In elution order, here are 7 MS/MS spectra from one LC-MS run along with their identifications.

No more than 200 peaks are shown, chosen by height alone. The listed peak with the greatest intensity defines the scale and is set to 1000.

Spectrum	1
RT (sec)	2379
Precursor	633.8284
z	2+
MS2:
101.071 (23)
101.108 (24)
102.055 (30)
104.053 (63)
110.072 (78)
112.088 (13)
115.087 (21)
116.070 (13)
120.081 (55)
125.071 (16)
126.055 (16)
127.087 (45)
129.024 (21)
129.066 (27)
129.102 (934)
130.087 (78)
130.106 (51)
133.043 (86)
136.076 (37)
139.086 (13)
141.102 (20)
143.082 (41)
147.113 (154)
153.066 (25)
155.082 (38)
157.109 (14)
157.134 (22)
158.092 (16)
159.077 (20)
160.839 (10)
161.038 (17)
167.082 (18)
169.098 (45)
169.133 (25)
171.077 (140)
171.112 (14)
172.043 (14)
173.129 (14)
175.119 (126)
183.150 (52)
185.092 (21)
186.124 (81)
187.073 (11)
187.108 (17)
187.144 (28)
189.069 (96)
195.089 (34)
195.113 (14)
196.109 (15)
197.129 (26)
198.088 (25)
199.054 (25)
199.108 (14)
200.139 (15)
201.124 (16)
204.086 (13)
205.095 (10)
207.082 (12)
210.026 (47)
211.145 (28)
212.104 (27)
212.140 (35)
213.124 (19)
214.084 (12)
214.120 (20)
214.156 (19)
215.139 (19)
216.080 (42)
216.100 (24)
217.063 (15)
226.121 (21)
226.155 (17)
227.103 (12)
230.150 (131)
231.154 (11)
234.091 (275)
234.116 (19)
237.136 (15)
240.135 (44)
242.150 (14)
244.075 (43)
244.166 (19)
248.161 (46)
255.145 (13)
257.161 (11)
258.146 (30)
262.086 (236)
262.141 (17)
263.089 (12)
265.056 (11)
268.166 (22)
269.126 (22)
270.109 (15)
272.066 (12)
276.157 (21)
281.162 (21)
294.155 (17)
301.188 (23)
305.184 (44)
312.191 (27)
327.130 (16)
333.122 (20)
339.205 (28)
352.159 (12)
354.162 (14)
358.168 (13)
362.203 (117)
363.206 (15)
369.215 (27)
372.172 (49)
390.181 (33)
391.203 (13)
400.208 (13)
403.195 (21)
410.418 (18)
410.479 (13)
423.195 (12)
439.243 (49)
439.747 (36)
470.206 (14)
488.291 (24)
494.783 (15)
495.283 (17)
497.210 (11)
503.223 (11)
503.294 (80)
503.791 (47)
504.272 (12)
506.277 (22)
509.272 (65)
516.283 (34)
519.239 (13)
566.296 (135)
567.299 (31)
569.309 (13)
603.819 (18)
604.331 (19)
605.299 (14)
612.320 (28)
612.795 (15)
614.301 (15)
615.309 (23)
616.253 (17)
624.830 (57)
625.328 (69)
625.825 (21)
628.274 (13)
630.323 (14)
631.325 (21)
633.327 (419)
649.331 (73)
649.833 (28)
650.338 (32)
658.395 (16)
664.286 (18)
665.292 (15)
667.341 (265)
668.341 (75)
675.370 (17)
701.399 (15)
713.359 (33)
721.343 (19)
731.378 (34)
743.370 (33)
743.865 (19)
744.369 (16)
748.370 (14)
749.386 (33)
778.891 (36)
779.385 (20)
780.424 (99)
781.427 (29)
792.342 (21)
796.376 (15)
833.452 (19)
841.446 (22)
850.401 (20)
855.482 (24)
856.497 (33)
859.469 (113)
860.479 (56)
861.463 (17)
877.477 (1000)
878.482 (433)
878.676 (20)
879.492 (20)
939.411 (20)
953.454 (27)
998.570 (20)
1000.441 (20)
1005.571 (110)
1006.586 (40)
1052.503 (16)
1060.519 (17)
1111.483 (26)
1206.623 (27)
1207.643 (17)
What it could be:
#1 C(cam)TKPITGFGGTK	0.99
Matched intensity: 60%
Residues whose order the peaks leave open: C1-T2
Peak labels: 877.477: y9, 129.102: y1-H2O, 878.482: y9 iso1, 234.091: a2, 667.341: y7, 262.086: b2, 147.113: y1, 566.296: y6, 230.150: y2-H2O, 362.203: y4, 859.469: y9-H2O, 1005.571: y10, 780.424: y8, 133.043: a1, 503.294: y10^2, 130.087: y1-NH3, 668.341: y7 iso1, 649.331: y7-H2O, 625.328: parent-H2O^2 iso1, 509.272: y5, 624.830: parent-H2O^2, 860.479: y9-H2O iso1, 120.081: imm(F), 183.150: internal PI-CO, 130.106: y1-H2O iso1, 439.243: y9^2, 372.172: b3-H2O, 503.791: y10^2 iso1, 248.161: y2, 305.184: y3, 244.075: b2-H2O, 439.747: y9^2 iso1, 516.283: internal PITGF, 390.181: b3, 650.338: y7-H2O iso1, 567.299: y6 iso1, 781.427: y8 iso1, 211.145: internal PI, 187.144: internal IT-CO, 312.191: internal PIT, 369.215: internal PITG, 197.129: internal IT-H2O, 198.088: internal GGT-H2O, 216.100: internal GGT, 101.108: imm(K), 625.825: parent-H2O^2 iso2, 879.492: y9 iso2, 159.077: internal TG, 215.139: internal IT, 226.155: internal KP, 363.206: y4 iso1, 470.206: b4-NH3, 263.089: b2 iso1, 231.154: y2-H2O iso1, 205.095: internal GF

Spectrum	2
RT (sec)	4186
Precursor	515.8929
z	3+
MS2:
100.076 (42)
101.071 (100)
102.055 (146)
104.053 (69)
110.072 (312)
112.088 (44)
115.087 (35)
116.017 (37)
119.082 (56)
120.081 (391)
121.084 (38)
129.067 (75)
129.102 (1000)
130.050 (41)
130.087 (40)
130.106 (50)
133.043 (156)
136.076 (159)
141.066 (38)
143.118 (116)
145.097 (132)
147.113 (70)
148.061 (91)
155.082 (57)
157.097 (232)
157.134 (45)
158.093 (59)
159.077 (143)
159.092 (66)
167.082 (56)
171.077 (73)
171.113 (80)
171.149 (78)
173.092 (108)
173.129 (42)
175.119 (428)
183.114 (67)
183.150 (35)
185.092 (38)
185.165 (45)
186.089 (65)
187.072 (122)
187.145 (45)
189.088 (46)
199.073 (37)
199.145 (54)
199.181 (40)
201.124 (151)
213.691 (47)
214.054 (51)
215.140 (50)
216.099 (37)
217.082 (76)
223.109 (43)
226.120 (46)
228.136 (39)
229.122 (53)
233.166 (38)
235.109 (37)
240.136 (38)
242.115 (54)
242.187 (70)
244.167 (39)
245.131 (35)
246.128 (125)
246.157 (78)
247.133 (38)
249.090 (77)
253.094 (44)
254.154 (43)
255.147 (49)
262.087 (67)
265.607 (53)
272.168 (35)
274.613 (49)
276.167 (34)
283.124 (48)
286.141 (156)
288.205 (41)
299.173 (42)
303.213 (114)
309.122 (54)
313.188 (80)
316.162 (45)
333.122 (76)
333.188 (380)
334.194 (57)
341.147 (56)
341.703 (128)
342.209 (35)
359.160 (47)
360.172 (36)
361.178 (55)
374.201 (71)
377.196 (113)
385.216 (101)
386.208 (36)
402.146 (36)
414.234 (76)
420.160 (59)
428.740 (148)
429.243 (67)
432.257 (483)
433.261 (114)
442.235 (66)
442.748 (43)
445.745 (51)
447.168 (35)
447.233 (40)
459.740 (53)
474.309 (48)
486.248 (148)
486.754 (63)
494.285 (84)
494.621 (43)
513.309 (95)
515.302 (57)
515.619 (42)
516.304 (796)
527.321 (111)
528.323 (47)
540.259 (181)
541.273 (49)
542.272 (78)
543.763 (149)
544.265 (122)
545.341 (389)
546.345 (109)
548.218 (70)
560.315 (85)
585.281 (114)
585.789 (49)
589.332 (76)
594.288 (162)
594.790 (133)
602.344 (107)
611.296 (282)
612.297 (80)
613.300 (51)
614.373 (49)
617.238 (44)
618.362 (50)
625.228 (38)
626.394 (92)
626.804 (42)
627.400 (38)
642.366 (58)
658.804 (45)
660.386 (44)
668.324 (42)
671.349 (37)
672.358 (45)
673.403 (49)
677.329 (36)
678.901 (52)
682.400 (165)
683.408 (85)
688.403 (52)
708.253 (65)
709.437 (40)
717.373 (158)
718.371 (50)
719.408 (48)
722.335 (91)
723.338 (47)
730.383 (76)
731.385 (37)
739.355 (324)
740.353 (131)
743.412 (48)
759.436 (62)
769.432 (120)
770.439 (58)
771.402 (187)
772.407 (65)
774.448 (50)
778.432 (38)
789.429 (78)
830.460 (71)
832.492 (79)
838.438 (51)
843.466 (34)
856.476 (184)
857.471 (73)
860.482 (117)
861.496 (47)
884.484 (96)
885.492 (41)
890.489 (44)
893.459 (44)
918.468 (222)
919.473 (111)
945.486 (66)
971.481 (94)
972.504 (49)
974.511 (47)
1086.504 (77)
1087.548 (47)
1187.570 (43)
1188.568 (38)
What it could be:
#1 TC(cam)ASQC(cam)VQAYMAR	0.99
Matched intensity: 16%
Residues whose order the peaks leave open: T1-C2
Peak labels: 175.119: y1, 739.355: y6, 611.296: y5, 540.259: y4, 136.076: imm(Y), 133.043: imm(C(cam)), 740.353: y6 iso1, 377.196: y3, 101.071: imm(Q), 722.335: y6-NH3, 612.297: y5 iso1, 246.157: y2, 333.122: b3, 548.218: b5, 104.053: imm(M), 262.087: b2, 708.253: b6, 420.160: b4, 158.093: y1-NH3, 838.438: y7, 613.300: y5 iso2, 723.338: y6-NH3 iso1, 112.088: imm(R-NH3), 402.146: b4-H2O, 360.172: y3-NH3

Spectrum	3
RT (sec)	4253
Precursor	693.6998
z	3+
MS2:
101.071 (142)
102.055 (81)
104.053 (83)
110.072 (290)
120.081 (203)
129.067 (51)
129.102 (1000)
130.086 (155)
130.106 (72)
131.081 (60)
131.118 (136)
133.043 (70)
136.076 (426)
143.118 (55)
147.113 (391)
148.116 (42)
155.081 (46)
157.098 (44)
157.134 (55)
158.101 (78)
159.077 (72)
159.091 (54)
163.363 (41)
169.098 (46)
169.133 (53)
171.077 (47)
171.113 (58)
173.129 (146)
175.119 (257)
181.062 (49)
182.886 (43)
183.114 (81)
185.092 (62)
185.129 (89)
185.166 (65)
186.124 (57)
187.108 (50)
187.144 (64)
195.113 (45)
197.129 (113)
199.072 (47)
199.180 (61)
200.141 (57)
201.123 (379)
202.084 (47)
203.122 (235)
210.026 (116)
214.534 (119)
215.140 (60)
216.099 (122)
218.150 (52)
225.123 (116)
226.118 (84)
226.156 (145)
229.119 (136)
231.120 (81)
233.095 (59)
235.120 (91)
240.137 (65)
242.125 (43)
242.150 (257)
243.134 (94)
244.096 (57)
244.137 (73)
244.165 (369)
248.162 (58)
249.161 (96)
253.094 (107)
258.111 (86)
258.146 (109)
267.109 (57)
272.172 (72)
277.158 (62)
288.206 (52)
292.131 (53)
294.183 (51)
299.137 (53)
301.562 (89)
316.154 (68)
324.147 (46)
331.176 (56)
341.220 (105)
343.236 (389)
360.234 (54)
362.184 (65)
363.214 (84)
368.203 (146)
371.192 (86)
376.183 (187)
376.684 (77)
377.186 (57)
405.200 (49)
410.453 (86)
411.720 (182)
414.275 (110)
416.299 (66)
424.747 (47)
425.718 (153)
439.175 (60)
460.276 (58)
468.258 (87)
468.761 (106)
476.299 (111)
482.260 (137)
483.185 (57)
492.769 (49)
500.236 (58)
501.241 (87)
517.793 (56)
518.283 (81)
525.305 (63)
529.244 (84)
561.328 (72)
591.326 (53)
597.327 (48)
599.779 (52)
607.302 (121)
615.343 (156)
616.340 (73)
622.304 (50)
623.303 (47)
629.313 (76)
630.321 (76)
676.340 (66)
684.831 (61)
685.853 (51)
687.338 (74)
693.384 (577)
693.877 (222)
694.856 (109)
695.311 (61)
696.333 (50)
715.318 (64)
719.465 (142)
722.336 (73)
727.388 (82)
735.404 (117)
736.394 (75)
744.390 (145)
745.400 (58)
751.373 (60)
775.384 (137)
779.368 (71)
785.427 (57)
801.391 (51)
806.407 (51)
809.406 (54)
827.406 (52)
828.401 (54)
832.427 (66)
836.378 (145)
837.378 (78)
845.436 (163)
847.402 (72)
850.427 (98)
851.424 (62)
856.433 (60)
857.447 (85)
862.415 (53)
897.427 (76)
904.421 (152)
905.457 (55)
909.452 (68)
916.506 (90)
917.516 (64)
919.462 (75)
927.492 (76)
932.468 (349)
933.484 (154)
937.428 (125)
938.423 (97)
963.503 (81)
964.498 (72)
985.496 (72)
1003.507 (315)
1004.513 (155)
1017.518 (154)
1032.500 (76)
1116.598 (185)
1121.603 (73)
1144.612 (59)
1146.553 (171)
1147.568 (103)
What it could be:
#1 DLKPHC(cam)VLLASTENSAPVK	0.99
Matched intensity: 33%
Residues whose order the peaks leave open: D1-L2, K3-H5, N14-S15, P17-V18
Peak labels: 129.102: y1-H2O, 147.113: y1, 343.236: y3, 201.123: a2, 932.468: y9, 1003.507: y10, 110.072: imm(H), 242.150: y5-H2O^2, 376.183: b6^2, 1116.598: y11, 845.436: y8, 615.343: y6, 130.086: y1-NH3, 1004.513: y10 iso1, 425.718: b7^2, 744.390: y7, 482.260: b8^2, 229.119: b2, 607.302: internal PHC(cam)VL, 476.299: internal LKPH, 414.275: y4, 850.427: b7, 363.214: internal KPH, 102.055: imm(E), 963.503: b8, 376.684: b6^2 iso1, 130.106: y1-H2O iso1, 964.498: b8 iso1, 985.496: y10-H2O, 133.043: imm(C(cam)), 832.427: b7-H2O, 851.424: b7 iso1, 745.400: y7 iso1, 377.186: b6^2 iso2, 828.401: y8-NH3, 591.326: b5, 597.327: y6-H2O, 148.116: y1 iso1

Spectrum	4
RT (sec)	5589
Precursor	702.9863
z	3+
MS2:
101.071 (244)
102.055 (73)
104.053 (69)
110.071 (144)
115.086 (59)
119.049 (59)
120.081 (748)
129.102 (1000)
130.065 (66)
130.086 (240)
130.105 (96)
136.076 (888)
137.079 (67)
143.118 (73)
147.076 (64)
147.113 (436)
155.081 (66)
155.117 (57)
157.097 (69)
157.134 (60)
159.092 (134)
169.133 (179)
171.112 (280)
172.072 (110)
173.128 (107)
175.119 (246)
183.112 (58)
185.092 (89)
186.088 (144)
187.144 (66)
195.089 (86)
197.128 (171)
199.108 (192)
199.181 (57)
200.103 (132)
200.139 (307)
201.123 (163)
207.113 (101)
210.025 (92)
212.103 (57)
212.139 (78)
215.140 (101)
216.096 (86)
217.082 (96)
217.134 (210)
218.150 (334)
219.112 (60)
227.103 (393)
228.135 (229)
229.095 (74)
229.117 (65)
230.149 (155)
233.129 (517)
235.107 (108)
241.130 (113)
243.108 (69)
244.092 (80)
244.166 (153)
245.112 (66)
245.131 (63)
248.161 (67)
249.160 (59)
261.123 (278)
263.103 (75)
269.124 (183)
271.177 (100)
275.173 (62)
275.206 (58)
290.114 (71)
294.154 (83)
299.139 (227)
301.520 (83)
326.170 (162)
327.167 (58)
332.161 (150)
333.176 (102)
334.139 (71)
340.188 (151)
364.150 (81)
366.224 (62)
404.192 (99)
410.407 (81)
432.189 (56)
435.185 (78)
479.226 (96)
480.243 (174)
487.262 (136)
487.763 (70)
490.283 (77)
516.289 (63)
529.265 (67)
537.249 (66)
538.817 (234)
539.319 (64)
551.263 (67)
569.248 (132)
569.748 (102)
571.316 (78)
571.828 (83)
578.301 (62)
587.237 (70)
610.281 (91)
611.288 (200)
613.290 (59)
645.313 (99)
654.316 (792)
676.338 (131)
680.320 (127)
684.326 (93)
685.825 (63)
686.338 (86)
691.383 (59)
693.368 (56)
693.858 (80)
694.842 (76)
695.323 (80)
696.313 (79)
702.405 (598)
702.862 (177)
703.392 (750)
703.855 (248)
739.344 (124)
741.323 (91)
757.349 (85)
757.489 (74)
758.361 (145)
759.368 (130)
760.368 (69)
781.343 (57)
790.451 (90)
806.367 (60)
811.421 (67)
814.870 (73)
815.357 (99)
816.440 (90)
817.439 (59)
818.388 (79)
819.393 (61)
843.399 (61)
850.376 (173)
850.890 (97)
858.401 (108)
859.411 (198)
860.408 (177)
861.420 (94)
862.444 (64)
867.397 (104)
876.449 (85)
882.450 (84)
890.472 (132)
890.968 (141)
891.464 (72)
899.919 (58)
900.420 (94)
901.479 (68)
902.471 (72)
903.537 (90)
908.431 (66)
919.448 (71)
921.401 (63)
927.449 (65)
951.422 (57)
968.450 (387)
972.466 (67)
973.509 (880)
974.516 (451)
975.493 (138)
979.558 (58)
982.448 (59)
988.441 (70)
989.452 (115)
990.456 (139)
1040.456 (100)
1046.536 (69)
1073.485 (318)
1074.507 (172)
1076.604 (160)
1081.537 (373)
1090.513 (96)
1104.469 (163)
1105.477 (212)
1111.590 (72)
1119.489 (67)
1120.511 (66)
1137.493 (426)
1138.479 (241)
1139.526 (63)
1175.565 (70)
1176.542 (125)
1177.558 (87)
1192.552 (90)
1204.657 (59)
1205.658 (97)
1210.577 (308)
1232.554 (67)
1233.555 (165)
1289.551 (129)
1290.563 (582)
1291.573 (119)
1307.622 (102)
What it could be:
#1 FPYAFDTKPGSDTEWM(ox)AK	0.90
Matched intensity: 25%
Residues whose order the peaks leave open: F1-P2, F5-D6, T7-K8, G10-D12, W15-M16
Peak labels: 129.102: y1-H2O, 136.076: imm(Y), 120.081: imm(F), 147.113: y1, 1137.493: y10, 218.150: y2, 1073.485: y10-CH4SO, 200.139: y2-H2O, 130.086: y1-NH3, 217.134: a2, 850.376: y15^2, 201.123: y2-NH3, 332.161: internal PYA, 159.092: imm(W), 569.248: y10^2, 680.320: y5, 569.748: y10^2 iso1, 1040.456: y9, 479.226: b4, 130.105: y1-H2O iso1, 741.323: b6, 364.150: internal FDT, 818.388: y15-CH4SO^2, 435.185: internal AFDT, 814.870: y14^2, 102.055: imm(E), 334.139: internal AFD, 104.053: imm(M), 137.079: imm(Y) iso1, 1119.489: y10-H2O, 551.263: y4, 537.249: y10-CH4SO^2, 245.131: b2, 806.367: y14-NH3^2, 781.343: y6

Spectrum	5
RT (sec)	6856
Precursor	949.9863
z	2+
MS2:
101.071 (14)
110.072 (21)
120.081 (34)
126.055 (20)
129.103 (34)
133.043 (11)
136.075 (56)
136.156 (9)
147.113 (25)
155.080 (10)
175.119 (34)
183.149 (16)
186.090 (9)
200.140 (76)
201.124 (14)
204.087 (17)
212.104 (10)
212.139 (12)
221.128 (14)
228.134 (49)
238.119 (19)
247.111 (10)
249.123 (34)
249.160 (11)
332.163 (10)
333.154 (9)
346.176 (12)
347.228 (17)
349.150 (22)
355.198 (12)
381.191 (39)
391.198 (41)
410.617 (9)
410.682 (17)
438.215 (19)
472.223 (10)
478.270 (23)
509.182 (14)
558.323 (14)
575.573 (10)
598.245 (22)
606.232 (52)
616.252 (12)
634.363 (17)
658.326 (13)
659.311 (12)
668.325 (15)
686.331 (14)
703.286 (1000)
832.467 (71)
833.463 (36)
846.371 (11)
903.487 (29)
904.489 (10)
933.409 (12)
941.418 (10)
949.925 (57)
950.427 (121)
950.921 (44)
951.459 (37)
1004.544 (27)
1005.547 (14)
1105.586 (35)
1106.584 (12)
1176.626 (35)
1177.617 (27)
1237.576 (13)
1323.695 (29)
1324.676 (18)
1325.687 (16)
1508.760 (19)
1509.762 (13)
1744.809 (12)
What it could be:
#1 NLYGQFATTAPTGVMSIK	0.99
Matched intensity: 29%
Residues whose order the peaks leave open: N1-L2, G4-Q5, P11-T12, G13-V14, S16-I17
Peak labels: 200.140: a2, 832.467: y8, 136.075: imm(Y), 228.134: b2, 391.198: b3, 833.463: y8 iso1, 1176.626: y12, 1105.586: y11, 120.081: imm(F), 129.103: y1-H2O, 1323.695: y13, 903.487: y9, 1004.544: y10, 147.113: y1, 478.270: y4, 349.150: internal YGQ, 1508.760: y15, 347.228: y3, 634.363: y6, 1005.547: y10 iso1, 101.071: imm(Q), 1509.762: y15 iso1, 1106.584: y11 iso1, 355.198: internal PTGV, 332.163: internal MSI, 904.489: y9 iso1, 333.154: internal GQF

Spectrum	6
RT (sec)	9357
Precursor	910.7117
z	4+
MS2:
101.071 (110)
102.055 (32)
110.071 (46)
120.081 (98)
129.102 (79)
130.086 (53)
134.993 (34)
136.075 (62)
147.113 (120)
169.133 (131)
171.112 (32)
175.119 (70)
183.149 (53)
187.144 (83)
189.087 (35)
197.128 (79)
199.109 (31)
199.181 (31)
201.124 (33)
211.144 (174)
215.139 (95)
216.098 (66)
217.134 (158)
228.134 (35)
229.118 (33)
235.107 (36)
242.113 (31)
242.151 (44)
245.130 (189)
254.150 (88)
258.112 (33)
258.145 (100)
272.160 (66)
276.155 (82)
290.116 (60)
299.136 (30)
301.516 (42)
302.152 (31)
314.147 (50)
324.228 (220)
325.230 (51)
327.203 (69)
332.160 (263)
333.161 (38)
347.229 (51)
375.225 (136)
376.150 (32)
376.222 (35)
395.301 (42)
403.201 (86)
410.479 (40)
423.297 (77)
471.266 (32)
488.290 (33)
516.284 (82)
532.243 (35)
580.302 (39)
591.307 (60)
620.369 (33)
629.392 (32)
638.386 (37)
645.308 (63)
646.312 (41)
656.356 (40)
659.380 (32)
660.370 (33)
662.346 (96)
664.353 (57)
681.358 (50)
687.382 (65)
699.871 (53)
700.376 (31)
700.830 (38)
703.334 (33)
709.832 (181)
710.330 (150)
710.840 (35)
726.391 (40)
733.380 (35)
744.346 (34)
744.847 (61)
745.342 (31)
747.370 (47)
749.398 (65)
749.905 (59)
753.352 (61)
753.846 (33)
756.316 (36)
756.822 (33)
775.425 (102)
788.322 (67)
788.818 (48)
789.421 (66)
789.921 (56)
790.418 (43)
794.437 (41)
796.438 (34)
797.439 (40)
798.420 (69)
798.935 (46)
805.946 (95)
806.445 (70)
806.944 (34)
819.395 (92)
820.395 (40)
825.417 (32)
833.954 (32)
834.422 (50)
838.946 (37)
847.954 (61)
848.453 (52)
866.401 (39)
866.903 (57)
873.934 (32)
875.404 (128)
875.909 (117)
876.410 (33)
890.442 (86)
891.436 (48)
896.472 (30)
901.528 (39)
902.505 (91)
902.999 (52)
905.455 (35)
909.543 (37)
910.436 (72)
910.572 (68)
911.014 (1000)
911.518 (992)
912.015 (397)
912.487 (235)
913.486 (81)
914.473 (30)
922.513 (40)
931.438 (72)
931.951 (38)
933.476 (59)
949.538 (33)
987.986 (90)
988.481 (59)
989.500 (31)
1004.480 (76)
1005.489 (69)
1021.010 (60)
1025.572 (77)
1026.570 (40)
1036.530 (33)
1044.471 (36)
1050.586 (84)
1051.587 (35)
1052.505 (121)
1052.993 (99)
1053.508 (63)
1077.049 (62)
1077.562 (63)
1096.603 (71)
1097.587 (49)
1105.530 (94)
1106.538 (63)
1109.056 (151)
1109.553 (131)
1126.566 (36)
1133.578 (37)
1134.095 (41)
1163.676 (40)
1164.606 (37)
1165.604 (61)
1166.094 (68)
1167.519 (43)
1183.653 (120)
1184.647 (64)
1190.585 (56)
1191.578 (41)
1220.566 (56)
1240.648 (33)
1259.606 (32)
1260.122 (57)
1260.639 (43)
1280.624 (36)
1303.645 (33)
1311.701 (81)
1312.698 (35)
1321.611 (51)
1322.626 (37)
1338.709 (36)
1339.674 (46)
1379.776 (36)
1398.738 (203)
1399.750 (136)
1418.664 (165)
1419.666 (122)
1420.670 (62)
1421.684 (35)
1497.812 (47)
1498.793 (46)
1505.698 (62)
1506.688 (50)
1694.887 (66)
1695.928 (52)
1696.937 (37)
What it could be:
#1 TSQSQLTSVVHGILSGVPVPFSPTDTNAC(cam)NGIVEK	0.90
Matched intensity: 28%
Residues whose order the peaks leave open: T1-S2, Q3-Q5, T7-I13, S15-G16, P20-F21, N30-I32
Peak labels: 332.160: internal PFS, 709.832: y13^2, 1418.664: y13, 710.330: y13^2 iso1, 375.225: y3, 875.404: y16^2, 1419.666: y13 iso1, 147.113: y1, 875.909: y16^2 iso1, 101.071: imm(Q), 258.145: y2-H2O, 120.081: imm(F), 1105.530: y10, 819.395: y7, 254.150: internal GVP, 890.442: y8, 276.155: y2, 129.102: y1-H2O, 1004.480: y9, 798.420: b16^2, 1005.489: y9 iso1, 1694.887: b17, 789.421: b16-H2O^2, 645.308: b6, 1106.538: y10 iso1, 1505.698: y14, 1420.670: y13 iso2, 744.847: y14-NH3^2, 847.954: b17^2, 753.352: y14^2, 866.903: y16-NH3^2, 789.921: b16-H2O^2 iso1, 1220.566: y11, 130.086: y1-NH3, 848.453: b17^2 iso1, 1321.611: y12, 314.147: internal PFS-H2O, 110.071: imm(H), 790.418: b16-H2O^2 iso2, 646.312: b6 iso1, 726.391: b14^2, 820.395: y7 iso1, 866.401: y16-H2O^2, 700.830: y13-H2O^2, 333.161: internal PFS iso1, 838.946: b17-H2O^2, 1338.709: b13, 189.087: b2, 532.243: b5, 1421.684: y13 iso3, 744.346: y14-H2O^2, 876.410: y16^2 iso2, 659.380: y6, 102.055: imm(E), 745.342: y14-NH3^2 iso1, 914.473: b9-H2O, 896.472: b18^2, 299.136: b3-H2O
Probable second peptide in the scan: ITGMLLEIDNSELLHM(ox)LESTESLK (3+, m/z 911.46): 215.139: b2, 272.160: b3, 347.229: y3, 403.201: b4, 516.284: b5, 664.353: y6, 1053.508: y9

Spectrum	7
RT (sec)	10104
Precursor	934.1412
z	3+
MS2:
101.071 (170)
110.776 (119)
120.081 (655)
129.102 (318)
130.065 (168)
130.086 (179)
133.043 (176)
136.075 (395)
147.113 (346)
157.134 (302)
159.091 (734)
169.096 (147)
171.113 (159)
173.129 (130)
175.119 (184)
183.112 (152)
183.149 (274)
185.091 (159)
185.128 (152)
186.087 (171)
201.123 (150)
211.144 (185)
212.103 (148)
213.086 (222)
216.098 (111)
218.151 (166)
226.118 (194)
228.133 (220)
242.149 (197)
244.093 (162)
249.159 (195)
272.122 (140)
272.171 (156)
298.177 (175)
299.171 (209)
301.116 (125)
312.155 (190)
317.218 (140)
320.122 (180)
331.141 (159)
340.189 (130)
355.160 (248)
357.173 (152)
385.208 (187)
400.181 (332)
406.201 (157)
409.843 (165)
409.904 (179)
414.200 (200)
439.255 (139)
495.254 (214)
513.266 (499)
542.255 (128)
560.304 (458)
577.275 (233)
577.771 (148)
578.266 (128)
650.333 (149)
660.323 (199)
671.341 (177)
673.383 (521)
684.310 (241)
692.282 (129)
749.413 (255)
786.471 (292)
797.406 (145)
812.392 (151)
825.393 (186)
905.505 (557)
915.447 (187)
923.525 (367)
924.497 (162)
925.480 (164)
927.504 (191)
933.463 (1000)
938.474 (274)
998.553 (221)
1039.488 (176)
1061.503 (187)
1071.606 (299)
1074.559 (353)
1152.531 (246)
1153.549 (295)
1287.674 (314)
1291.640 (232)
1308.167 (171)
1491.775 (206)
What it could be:
#1 QGDVIPIENTELGFDTGDLIINEVAK	0.99
Matched intensity: 34%
Residues whose order the peaks leave open: Q1-G2, P6-L12, G13-F14, D15-T16, G17-L19, N22-E23
Peak labels: 120.081: imm(F), 673.383: y6, 513.266: b5, 560.304: y5, 147.113: y1, 400.181: b4, 129.102: y1-H2O, 1287.674: y12, 1071.606: y10, 786.471: y7, 1291.640: b12-H2O, 495.254: b5-H2O, 1491.775: y14, 414.200: internal NEVA, 385.208: internal GDVI, 320.122: internal GFD, 130.086: y1-NH3, 1308.167: y24^2, 186.087: b2, 101.071: a1, 218.151: y2, 201.123: y2-NH3, 272.122: internal GDV, 317.218: y3, 340.189: internal PIE, 301.116: b3

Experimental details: The analysed material came from Dreissena rostriformis bugensis. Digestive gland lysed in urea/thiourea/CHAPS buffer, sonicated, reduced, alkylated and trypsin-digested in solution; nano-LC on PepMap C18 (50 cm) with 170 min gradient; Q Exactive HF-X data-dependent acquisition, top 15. The sample: material: digestive gland. The peptides come from proteins digested with trypsin. For these measurements the instrument was Q Exactive HF-X.